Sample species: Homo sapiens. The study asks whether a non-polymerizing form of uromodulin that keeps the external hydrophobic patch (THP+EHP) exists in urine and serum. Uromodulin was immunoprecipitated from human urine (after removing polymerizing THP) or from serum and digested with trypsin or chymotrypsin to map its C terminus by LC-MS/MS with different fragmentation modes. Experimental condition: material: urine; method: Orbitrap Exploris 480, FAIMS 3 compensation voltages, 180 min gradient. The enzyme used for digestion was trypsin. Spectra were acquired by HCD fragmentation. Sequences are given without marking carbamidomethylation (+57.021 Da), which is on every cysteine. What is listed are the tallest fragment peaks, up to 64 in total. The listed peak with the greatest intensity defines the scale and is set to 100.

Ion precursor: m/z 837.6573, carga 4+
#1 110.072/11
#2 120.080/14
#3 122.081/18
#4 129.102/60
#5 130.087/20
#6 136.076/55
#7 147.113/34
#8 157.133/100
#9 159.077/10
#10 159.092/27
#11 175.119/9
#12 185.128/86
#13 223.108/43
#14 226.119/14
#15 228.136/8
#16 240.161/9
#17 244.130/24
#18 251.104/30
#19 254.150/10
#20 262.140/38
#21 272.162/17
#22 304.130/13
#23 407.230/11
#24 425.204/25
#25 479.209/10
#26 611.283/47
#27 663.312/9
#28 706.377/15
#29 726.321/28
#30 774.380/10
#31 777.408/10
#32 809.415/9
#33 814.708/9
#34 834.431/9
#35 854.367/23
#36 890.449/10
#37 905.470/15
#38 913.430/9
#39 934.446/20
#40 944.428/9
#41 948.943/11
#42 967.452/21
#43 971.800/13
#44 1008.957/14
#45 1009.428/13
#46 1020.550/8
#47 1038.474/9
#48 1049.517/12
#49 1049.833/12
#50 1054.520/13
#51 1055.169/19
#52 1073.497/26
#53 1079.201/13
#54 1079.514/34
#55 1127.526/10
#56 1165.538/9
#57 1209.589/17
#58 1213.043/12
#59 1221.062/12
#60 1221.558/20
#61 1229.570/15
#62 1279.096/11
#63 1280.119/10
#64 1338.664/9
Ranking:
1) LASYLDKVQALEEANNDLENKIQDWYDK, carrying a sodium ion in place of a proton (+21.982 Da) at an undetermined site: probable, 90%
Protein match: Keratin, type I cytoskeletal 9 (KRT9, P35527)
Organism: Homo sapiens
Neutral mass: 3346.600 Da
Identified fragments: a2 157.133; b2 185.128; y1-H2O 129.102; imm. Y 136.076; y4 611.283; int. SY-CO 223.108; y2 262.140; y1 147.113; int. SY 251.104; y5 726.321; imm. W 159.092; y3 425.204; y2-H2O 244.130; y6 854.367; y7 967.452; y20-NH3 2+ isotope 1221.558; y1-NH3 130.087; y26 3+ 1055.169; y9 1209.589; b3 272.162; y20 2+ 1229.570; y16 2+ 1008.957; y24 3+ 971.800; y20-NH3 2+ 1221.062; y21 2+ 1279.096; b17 2+ 948.943; int. AS 159.077; b3-H2O 254.150; y19 2+ 1165.538; int. VQ 228.136